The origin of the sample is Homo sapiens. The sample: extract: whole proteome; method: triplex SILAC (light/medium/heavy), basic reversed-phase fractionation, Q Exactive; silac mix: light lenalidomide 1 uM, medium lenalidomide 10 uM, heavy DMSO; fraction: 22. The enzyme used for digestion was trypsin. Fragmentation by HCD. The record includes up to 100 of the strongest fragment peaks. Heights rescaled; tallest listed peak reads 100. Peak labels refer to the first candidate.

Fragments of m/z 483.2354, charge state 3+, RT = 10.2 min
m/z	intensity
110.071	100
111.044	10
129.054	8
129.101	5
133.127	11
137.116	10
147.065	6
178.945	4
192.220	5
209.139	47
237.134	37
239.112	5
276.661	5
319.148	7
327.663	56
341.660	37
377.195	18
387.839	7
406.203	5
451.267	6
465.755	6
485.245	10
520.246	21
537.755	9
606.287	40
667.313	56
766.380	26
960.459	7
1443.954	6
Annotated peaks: 406.203 [y_4], 520.246 [y_5], 667.313 [y_6], 766.380 [y_7], 960.459 [y_9], 537.755 [y_10^2+], 606.287 [y_11^2+], 237.134 [b_2], 341.660 [b_6^2+], 209.139 [a_2], 110.071 [imm. H]
Match: HVHNGHVFNGSSR
Confidence: confident
Monoisotopic mass: 1446.6865 Da
Share of listed intensity explained: 67%
Bond coverage: 7 of 12
Measured neutral mass: 1446.684 Da
Stretches of unproven order: H1-V2, G5-H6, G10-R13